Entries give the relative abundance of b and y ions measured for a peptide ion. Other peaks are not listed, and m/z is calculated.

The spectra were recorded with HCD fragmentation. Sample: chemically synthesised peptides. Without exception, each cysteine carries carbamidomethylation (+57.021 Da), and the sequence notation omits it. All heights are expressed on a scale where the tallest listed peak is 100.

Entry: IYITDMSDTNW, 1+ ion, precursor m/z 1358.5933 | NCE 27
> 277.1547 89 = b2
> 390.2387 35 = b3
> 491.2864 28 = b4
> 606.3134 100 = b5
> 737.3538 64 = b6
> 939.4128 44 = b8
> 969.3618 17 = y8
> 1040.4604 47 = b9
> 1154.5034 29 = b10

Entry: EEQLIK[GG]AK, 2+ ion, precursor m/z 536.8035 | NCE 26
> 147.1128 31 = y1
> 218.1499 23 = y2
> 259.0925 9 = b2
> 387.1510 19 = b3
> 407.7609 11 = y6^2
> 460.2878 100 = y3
> 500.2351 10 = b4
> 573.3719 90 = y4
> 686.4559 57 = y5
> 814.5145 31 = y6
> 926.4942 7 = b7

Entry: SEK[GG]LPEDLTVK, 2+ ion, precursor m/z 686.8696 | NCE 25
> 147.1128 3 = y1
> 217.0819 2 = b2
> 246.1812 2 = y2
> 347.2289 3 = y3
> 459.2198 27 = b3
> 572.3038 43 = b4
> 575.3399 2 = y5
> 578.8323 32 = y9^2
> 643.3535 2 = y10^2
> 669.3566 2 = b5
> 801.4352 100 = y7
> 913.4261 1 = b7
> 914.5193 37 = y8
> 1026.5103 2 = b8
> 1127.5579 2 = b9
> 1156.6572 6 = y9
> 1226.6263 2 = b10

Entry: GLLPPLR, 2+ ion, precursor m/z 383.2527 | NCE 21
> 171.1128 17 = b2
> 241.6579 47 = y4^2
> 284.1969 10 = b3
> 298.2000 16 = y5^2
> 385.2558 10 = y3
> 482.3085 100 = y4
> 595.3926 15 = y5

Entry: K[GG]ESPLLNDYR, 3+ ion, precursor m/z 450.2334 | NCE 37
> 175.1190 19 = y1
> 230.1135 1 = b3^2
> 338.1823 100 = y2
> 372.1878 35 = b2
> 397.2138 3 = y6^2
> 453.2092 12 = y3
> 459.2198 35 = b3
> 556.2725 9 = b4
> 567.2521 41 = y4
> 669.3566 17 = b5
> 680.3362 22 = y5
> 793.4203 3 = y6

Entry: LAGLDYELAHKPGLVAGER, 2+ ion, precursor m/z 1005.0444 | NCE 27
> 175.1190 12 = y1
> 242.1499 3 = b3
> 361.1830 5 = y3
> 432.2201 9 = y4
> 470.2609 4 = b5
> 624.3646 5 = y12^2
> 701.3940 5 = y7
> 762.3668 8 = b7
> 770.4175 29 = y14^2
> 798.4468 100 = y8
> 827.9310 7 = y15^2
> 875.4509 8 = b8
> 912.9838 10 = y17^2
> 926.5418 30 = y9
> 946.4880 9 = b9
> 948.5023 3 = y18^2
> 1063.6007 40 = y10
> 1083.5470 17 = b10
> 1134.6378 23 = y11
> 1211.6418 50 = b11
> 1247.7219 12 = y12
> 1376.7645 4 = y13
> 1478.8002 4 = b14
> 1539.8278 5 = y14
> 1834.9697 6 = b18

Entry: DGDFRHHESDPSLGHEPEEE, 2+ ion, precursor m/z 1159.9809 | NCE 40
> 148.0604 21 = y1
> 277.1030 12 = y2
> 288.0826 6 = b3
> 406.1456 6 = y3
> 435.1510 4 = b4
> 503.1984 56 = y4
> 591.2521 41 = b5
> 598.7394 68 = b10^2
> 647.2658 9 = b11^2
> 690.7818 16 = b12^2
> 728.3110 17 = b6
> 747.3239 6 = b13^2
> 769.2999 7 = y6
> 775.8346 11 = b14^2
> 826.3214 4 = y7
> 844.3640 5 = b15^2
> 865.3700 15 = b7
> 908.8853 7 = b16^2
> 994.4126 14 = b8
> 1081.4446 30 = b9
> 1123.4902 8 = y10
> 1196.4716 100 = b10